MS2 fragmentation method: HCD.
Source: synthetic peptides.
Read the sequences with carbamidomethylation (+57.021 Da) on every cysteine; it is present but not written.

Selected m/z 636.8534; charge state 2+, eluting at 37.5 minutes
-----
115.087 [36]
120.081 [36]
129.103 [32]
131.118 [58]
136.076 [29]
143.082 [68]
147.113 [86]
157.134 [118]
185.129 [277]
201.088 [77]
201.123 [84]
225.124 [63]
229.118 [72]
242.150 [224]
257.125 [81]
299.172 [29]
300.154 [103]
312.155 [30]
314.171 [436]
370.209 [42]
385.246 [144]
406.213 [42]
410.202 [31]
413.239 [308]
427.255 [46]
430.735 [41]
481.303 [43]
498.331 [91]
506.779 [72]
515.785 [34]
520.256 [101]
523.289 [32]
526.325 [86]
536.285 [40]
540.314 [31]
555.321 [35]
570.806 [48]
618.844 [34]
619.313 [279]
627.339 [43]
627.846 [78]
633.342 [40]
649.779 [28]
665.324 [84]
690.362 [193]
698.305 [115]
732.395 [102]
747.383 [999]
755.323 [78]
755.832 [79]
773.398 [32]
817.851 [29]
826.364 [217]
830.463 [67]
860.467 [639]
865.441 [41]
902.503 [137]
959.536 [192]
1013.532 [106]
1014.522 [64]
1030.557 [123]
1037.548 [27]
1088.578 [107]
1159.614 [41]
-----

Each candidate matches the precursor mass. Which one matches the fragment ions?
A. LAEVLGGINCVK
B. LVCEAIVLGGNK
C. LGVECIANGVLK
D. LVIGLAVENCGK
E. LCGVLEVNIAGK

Selected: A, LAEVLGGINCVK.

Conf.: confident
Fragment assignments: 129.10 y1-H2O | 147.11 y1 | 157.13 a2 | 185.13 b2 | 201.09 AE internal | 201.12 EV-CO internal | 229.12 EV internal | 300.15 AEV internal | 314.17 b3 | 385.25 a4 | 406.21 y3 | 413.24 b4 | 430.74 y8 2+ | 498.33 a5 | 520.26 y4 | 526.33 b5 | 536.29 y10-NH3 2+ | 627.85 precursor-H2O 2+ | 633.34 y5 | 690.36 y6 | 747.38 y7 | 860.47 y8 | 959.54 y9 | 1088.58 y10 | 1159.61 y11